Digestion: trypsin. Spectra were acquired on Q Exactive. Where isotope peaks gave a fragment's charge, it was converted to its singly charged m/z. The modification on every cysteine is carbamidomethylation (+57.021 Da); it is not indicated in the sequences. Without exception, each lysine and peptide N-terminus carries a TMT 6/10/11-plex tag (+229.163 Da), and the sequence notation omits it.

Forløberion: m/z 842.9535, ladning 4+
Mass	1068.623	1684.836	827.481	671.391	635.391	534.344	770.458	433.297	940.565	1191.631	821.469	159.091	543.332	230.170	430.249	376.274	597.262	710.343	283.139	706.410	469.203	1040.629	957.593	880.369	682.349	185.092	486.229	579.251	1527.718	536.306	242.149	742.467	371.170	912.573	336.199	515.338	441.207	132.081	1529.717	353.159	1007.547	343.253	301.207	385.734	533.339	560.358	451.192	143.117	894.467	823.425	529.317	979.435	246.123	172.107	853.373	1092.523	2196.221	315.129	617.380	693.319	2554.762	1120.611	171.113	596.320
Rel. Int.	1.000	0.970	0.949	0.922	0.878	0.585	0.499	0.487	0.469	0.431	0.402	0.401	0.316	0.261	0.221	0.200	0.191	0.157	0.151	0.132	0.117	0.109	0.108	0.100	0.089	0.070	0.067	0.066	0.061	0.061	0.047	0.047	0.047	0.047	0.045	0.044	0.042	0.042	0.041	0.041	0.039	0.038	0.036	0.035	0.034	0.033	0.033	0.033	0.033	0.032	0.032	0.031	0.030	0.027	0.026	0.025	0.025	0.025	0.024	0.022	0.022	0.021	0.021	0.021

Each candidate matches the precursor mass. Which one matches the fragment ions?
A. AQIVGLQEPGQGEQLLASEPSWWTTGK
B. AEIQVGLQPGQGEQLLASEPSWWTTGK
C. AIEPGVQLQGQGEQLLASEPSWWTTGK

B = AEIQVGLQPGQGEQLLASEPSWWTTGK. Matched b and y ions by option: 10 for A, 16 for B and 10 for C.

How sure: almost certain
Annotation:
int. GL-CO	143.117
imm W	159.091
int. GL	171.113
int. PS	185.092
whole tag	230.170
int. IQ	242.149
int. QPG	283.139
b1	301.207
int. QGE	315.129
int. PSW-H2O	353.159
int. PSW	371.170
y1	376.274
b2	430.249
y2	433.297
int. PGQGE	469.203
a3	515.338
y3	534.344
b3	543.332
y8^2+	596.320
int. PGQGEQ	597.262
y4-H2O	617.380
y4	635.391
b4	671.391
a5	742.467
b5	770.458
y5	821.469
b6	827.481
a7	912.573
b7	940.565
y6	1007.547
a8	1040.629
b8	1068.623
y8	1191.631